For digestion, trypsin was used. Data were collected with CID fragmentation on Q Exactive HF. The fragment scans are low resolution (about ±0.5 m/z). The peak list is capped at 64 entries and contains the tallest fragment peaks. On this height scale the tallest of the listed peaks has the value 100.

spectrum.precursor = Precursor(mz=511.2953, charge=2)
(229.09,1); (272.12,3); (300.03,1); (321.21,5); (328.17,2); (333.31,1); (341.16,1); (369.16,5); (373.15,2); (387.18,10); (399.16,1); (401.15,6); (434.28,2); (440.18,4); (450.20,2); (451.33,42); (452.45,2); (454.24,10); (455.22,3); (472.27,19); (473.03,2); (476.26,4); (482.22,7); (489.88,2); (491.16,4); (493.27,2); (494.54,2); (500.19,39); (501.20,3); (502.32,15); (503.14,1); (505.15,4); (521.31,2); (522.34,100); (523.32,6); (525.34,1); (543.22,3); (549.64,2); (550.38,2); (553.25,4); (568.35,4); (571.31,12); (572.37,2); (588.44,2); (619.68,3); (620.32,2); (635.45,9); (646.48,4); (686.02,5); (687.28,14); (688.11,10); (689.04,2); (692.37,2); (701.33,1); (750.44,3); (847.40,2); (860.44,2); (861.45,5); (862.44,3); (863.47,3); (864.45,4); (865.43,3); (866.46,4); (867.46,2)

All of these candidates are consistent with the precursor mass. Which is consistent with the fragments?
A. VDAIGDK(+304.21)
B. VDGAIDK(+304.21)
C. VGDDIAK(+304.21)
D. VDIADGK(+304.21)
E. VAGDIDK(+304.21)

The answer is C. Matched b and y ions: 4 for A, 4 for B, 9 for C, 4 for D and 2 for E.

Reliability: high
Peak identities:
ion	m/z
y1 +K(+304.21)	451.33
y2 +A	522.34
y3 +I	635.45
y4 +D	750.44
b3 +VGD	272.12
b4 +D	387.18
b5 +I	500.19
b6 +A	571.31
y1-17	434.28
b4-18	369.16
b5-18	482.22
b6-18	553.25
a5	472.27
precursor-18^2	502.32
y1 iso1	452.45
b5 iso1	501.20
y2 iso1	523.32
b6 iso1	572.37